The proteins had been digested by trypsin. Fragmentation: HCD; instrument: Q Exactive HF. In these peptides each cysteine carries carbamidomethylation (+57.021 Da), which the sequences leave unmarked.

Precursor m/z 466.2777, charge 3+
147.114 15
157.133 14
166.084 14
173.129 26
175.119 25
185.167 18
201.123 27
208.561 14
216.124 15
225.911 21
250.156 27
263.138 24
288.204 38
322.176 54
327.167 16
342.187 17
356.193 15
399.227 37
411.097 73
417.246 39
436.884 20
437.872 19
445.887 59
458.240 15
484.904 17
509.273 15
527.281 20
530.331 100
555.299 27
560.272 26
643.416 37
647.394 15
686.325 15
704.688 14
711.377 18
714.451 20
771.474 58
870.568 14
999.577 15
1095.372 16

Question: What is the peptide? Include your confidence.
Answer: LSPTQVGAILELR (high, 99%)

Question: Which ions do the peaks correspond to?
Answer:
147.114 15 unknown
157.133 14 unknown
166.084 14 unknown
173.129 26 a2
175.119 25 y1
185.167 18 unknown
201.123 27 b2
208.561 14 unknown
216.124 15 unknown
225.911 21 unknown
250.156 27 unknown
263.138 24 unknown
288.204 38 y2
322.176 54 unknown
327.167 16 int(PTQ)
342.187 17 unknown
356.193 15 int(QVGA)
399.227 37 b4
411.097 73 unknown
417.246 39 y3
436.884 20 unknown
437.872 19 unknown
445.887 59 unknown
458.240 15 unknown
484.904 17 unknown
509.273 15 b5-H2O
527.281 20 b5
530.331 100 y4
555.299 27 unknown
560.272 26 unknown
643.416 37 y5
647.394 15 unknown
686.325 15 unknown
704.688 14 unknown
711.377 18 unknown
714.451 20 y6
771.474 58 y7
870.568 14 unknown
999.577 15 unknown
1095.372 16 unknown

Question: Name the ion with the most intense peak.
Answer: The ion observed at m/z 530.331 is y4. It represents the last 4 residues (LELR), charge 1+.

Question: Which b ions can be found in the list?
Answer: b2, b4 and b5.